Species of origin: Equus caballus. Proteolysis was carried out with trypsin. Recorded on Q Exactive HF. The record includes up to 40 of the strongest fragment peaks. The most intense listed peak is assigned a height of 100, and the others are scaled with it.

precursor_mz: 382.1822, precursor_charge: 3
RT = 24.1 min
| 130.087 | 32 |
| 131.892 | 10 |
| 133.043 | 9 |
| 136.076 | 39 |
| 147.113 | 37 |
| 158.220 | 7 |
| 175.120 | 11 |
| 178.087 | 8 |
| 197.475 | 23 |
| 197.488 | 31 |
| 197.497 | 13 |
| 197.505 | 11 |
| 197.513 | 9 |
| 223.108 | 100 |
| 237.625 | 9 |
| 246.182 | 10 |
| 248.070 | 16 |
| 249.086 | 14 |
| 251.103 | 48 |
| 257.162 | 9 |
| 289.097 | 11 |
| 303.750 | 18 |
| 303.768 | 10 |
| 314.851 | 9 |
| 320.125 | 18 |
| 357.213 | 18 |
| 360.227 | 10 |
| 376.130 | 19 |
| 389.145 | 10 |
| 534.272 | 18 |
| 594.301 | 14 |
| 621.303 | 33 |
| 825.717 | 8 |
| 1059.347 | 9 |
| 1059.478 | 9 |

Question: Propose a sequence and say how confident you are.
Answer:
* SYSSVSC[+57.0215]QVK: 99%

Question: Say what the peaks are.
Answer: 130.09 is y1-NH3, 133.04 is immonium C(cam), 136.08 is immonium Y, 147.11 is y1, 223.11 is a2, 246.18 is y2, 248.07 is SC[+57.0215] internal, 251.10 is b2, 289.10 is C[+57.0215]Q internal, 320.13 is b3-H2O, 357.21 is y3-NH3, 376.13 is SC[+57.0215]Q internal, 534.27 is y4, 621.30 is y5

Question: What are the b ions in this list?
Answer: b2.